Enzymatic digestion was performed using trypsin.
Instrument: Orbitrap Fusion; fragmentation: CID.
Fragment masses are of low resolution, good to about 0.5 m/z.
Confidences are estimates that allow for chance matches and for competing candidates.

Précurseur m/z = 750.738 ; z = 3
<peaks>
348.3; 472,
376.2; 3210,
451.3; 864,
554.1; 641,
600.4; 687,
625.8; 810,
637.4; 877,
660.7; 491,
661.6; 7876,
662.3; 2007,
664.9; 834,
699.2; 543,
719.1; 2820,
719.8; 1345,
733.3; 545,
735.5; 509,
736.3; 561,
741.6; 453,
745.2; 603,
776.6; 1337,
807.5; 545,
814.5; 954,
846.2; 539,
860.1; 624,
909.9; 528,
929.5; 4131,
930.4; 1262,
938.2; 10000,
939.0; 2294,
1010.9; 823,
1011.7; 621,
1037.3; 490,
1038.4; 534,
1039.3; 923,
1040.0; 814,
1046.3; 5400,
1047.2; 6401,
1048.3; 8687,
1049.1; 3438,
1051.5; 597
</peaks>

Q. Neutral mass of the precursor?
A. 2249.192 Da = 3 × (m/z − 1.00728).

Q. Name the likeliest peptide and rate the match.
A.
  (tmtpro)-APPEDDNREIATWK(tmtpro): almost certain

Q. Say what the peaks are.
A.
348.3: a1
376.2: b1
451.3: y1
600.4: b8++
625.8: y13+++
637.4: y2
661.6: y8++
664.9: b9++
719.1: y9++
776.6: y10++
807.5: b12++
814.5: b5
929.5: b6
930.4: b6 isotope
938.2: y13++
1051.5: y6

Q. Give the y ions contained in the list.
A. y1, y2, y6, y8, y9, y10 and y13.